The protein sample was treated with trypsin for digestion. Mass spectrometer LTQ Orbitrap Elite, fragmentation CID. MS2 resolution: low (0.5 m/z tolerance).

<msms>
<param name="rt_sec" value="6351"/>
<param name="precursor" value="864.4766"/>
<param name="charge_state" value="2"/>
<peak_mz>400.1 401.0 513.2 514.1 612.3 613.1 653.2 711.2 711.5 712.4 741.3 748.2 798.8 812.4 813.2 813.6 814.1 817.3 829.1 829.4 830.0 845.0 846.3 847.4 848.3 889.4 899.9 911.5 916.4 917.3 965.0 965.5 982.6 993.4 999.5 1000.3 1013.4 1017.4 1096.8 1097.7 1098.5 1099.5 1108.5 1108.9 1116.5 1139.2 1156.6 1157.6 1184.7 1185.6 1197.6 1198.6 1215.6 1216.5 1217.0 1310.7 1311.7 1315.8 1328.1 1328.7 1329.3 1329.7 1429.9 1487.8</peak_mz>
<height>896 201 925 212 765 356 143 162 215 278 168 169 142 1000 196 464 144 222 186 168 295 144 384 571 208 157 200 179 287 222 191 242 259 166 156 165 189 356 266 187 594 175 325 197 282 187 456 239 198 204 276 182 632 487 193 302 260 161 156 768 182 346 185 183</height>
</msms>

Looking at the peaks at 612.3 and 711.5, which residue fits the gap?
Delta = 99.2; match: valine (V) (residue mass 99.1).

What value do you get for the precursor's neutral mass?
1726.939 Da, the result of (m/z minus 1.00728) times 2.

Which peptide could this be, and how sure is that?
WILMSDAVTVVIPGAR
Assignment confidence: firm, 99%

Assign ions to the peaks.
ion	m/z
y_4	400.1
y_5	513.2
y_6	612.3
y_7	711.5
y_8	812.4
y_9	911.5
y_10	982.6
y_12	1184.7
y_13	1315.8
b_7	817.3
b_8	916.4
b_9	1017.4
b_10	1116.5
b_11	1215.6
b_12	1328.7
y_10-NH3	965.5
b_10-H2O	1098.5
b_11-H2O	1197.6
b_12-H2O	1310.7
y_4+i	401.0
y_5+i	514.1
y_6+i	613.1
y_8+i	813.2
b_10-H2O+i	1099.5
b_11-H2O+i	1198.6
b_11+i	1216.5
b_12-H2O+i	1311.7

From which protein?
Aldo/keto reductase (A4U53_38265, A0A179BY04, Rhizobium leguminosarum), residues 272 to 287 (shared; other genes: 15).

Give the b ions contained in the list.
b7, b8, b9, b10, b11 and b12.